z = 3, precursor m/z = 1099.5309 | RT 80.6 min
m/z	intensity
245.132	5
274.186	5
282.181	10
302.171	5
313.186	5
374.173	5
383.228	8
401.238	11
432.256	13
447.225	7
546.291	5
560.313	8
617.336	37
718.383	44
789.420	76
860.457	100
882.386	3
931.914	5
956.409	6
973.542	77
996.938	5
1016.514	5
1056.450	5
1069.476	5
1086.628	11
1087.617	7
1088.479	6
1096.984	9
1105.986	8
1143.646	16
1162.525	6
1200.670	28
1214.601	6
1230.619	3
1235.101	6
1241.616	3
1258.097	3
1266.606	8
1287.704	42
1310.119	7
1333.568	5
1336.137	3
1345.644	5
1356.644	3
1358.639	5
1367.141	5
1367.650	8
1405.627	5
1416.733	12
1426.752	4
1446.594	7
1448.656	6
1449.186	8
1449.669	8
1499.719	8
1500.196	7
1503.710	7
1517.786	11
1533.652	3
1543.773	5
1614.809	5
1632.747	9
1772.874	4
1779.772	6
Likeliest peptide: VSLTYNSPIEHDFEM[+15.9949]TESGGLLAATGQGTVR (very high)
Mods: oxidation on M15 | Monoisotopic mass: 3295.5667 Da | Matched intensity: 81% | Backbone bonds with an ion: 22 of 30 | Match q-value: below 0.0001 | Species: Paracoccus denitrificans | Stretches of unproven order: V1-T4, P8-H11, G28-T29, V30-R31
Annotation:
245.132	5	unassigned
274.186	5	y2
282.181	10	b3-H2O
302.171	5	internal SLT
313.186	5	unassigned
374.173	5	unassigned
383.228	8	b4-H2O
401.238	11	b4
432.256	13	y4
447.225	7	unassigned
546.291	5	b5-H2O
560.313	8	y5
617.336	37	y6
718.383	44	y7
789.420	76	y8
860.457	100	y9
882.386	3	unassigned
931.914	5	b16-H2O(2+)
956.409	6	unassigned
973.542	77	y10
996.938	5	b17-NH3(2+)
1016.514	5	unassigned
1056.450	5	unassigned
1069.476	5	unassigned
1086.628	11	y11
1087.617	7	unassigned
1088.479	6	unassigned
1096.984	9	b20-H2O(2+)
1105.986	8	b20(2+)
1143.646	16	y12
1162.525	6	b21(2+)
1200.670	28	y13
1214.601	6	unassigned
1230.619	3	unassigned
1235.101	6	unassigned
1241.616	3	b11
1258.097	3	y24-NH3(2+)
1266.606	8	y24(2+)
1287.704	42	y14
1310.119	7	y25(2+)
1333.568	5	unassigned
1336.137	3	unassigned
1345.644	5	unassigned
1356.644	3	b12
1358.639	5	y26-NH3(2+)
1367.141	5	y26(2+)
1367.650	8	y26(2+) iso1
1405.627	5	unassigned
1416.733	12	y15
1426.752	4	unassigned
1446.594	7	unassigned
1448.656	6	y27(2+)
1449.186	8	unassigned
1449.669	8	unassigned
1499.719	8	unassigned
1500.196	7	unassigned
1503.710	7	b13
1517.786	11	y16
1533.652	3	unassigned
1543.773	5	unassigned
1614.809	5	unassigned
1632.747	9	b14
1772.874	4	unassigned
1779.772	6	b15

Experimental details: Taxonomy: Paracoccus denitrificans SD1. Experimental condition: material: cells. Peptides were generated by digestion with trypsin. Recorded with HCD fragmentation (instrument: Orbitrap Exploris 480).